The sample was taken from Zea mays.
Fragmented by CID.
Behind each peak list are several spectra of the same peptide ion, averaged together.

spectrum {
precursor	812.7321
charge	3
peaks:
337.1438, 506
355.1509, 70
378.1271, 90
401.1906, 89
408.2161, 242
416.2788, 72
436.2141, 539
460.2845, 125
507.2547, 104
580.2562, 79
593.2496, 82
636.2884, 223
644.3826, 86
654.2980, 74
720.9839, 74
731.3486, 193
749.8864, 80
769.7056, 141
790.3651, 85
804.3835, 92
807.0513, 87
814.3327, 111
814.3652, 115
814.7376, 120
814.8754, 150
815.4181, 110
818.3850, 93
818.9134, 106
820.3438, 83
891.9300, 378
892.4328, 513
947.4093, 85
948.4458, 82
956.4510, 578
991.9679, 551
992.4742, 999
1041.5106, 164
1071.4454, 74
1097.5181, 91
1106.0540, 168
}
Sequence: EPQVAEFDDLEEDKFLN[Deamidated]AVVK (prob. 90%)
Mods: deamidation on N17; Monoisotopic mass: 2435.1744 Da; Order not fixed by the main ion series: P2-Q3, D8-D13, K14-F15, L16-N17, A18-K21
Labelled peaks: b3-H2O 337.14, b3 355.15, internal FDD 378.13, y4 416.28, b4-H2O 436.21, y8++ 460.28, b5-H2O 507.25, b6-H2O 636.29, y6 644.38, b6 654.30, y20+++ 769.71, p-NH3+++ 807.05, b14-H2O++ 814.37, b14-H2O++ M+1 814.88, y14++ 818.39, y15++ 891.93, y15++ M+1 892.43, y16++ 956.45, y17++ 991.97, y17++ M+1 992.47, y18++ 1041.51